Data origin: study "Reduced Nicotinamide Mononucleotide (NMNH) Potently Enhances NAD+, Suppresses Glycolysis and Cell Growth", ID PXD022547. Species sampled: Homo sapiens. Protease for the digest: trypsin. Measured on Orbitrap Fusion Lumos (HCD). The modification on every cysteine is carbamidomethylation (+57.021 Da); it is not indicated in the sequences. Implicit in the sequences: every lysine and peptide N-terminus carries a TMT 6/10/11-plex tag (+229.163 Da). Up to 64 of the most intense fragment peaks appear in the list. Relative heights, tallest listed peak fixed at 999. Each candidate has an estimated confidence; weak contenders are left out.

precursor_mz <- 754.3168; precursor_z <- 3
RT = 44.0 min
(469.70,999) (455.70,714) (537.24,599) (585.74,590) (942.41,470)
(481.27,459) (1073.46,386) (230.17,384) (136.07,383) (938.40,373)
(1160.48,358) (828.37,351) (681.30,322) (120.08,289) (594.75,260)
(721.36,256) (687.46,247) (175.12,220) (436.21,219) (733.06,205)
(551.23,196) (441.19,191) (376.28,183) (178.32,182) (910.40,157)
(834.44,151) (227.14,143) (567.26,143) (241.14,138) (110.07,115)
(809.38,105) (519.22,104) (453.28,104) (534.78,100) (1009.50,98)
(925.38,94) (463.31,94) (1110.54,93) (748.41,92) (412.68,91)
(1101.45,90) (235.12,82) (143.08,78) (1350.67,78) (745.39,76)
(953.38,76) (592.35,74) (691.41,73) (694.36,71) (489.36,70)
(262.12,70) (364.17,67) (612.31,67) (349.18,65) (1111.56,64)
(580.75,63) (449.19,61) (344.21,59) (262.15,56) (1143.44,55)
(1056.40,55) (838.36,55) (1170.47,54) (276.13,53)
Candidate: GGHMDD[Dehydrated]GGYSMNFNMSSSR
Chance of being right: 0.75
Alternative assignments: GGHMD[Dehydrated]DGGYSMNFNMSSSR (confidence 0.10)
The peaks do not settle the modification site.
Ion assignments (first sequence): 110.07: imm H; 120.08: imm F; 136.07: imm Y; 175.12: y1; 230.17: cleaved tag; 241.14: b3++; 262.12: NF internal; 262.15: y2; 344.21: b2; 349.18: y3; 364.17: b5++; 412.68: b6++; 436.21: y4; 441.19: b7++; 453.28: a3; 469.70: b8++; 481.27: b3; 537.24: y9++; 551.23: b9++; 567.26: y5; 580.75: y10++; 585.74: b10-H2O++; 594.75: b10++; 612.31: b4; 681.30: y6; 828.37: y7; 910.40: a8; 925.38: y8-NH3; 938.40: b8; 942.41: y8; 1073.46: y9; 1101.45: b9; 1143.44: y10-NH3; 1160.48: y10; 1170.47: b10-H2O